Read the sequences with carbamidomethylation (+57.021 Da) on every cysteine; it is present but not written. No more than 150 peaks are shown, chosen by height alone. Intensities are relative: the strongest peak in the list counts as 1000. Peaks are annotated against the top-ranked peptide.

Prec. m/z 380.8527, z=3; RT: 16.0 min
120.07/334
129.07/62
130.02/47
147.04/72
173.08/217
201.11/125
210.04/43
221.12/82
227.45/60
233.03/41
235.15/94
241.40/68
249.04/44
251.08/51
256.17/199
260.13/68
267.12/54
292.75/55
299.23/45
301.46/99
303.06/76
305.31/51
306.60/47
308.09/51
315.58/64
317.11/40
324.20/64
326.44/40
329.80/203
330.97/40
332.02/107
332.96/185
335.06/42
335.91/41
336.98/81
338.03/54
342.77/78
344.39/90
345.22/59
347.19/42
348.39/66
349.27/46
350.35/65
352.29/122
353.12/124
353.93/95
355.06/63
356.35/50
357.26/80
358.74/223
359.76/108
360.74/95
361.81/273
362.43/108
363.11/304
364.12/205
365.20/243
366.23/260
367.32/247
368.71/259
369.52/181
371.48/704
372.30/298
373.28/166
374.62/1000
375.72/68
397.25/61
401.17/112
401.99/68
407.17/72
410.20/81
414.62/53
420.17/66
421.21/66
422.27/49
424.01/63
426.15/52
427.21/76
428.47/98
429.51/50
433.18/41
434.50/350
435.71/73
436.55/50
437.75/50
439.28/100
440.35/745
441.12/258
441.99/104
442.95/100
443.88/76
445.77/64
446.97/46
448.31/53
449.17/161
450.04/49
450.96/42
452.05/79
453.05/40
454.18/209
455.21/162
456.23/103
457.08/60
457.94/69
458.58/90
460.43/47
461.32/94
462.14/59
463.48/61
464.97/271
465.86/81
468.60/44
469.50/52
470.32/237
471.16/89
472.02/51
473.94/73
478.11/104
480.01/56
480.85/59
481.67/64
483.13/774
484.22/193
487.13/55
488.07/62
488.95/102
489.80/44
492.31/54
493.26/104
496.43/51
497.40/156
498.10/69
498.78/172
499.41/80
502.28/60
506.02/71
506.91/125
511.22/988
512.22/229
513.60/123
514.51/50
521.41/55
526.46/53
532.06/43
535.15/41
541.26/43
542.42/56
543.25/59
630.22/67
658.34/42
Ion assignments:
| m/z | ion |
|---|---|
| 147.04 | y1 +K |
| 260.13 | y2 +L |
| 397.25 | y3 +H |
| 454.18 | y4 +G |
| 511.22 | y5 +G |
| 256.17 | y5++ |
| 658.34 | y6 +F |
| 329.80 | y6++ |
| 267.12 | b2 +HE |
| 483.13 | b4 +DT |
| 630.22 | b5 +F |
| 120.07 | Imm-F |
| 484.22 | b4 M+1 |
| 512.22 | y5 M+1 |
Plausible peptides:
#1 HEDTFGGHLK, 99%
Calculated monoisotopic mass: 1139.5360 Da
Matched intensity: 19%
Bonds covered: 7 of 9
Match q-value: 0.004
Specificity: one end was not made by the enzyme
Residues whose order the peaks leave open: H1-E2, D3-T4

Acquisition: The sample: run type: standard; material: synthetic tryptic peptide pool. Instrument and fragmentation method: Orbitrap Fusion ETD, CID. Fragment m/z values are accurate only to about 0.5. These are synthetic peptides, not a digest.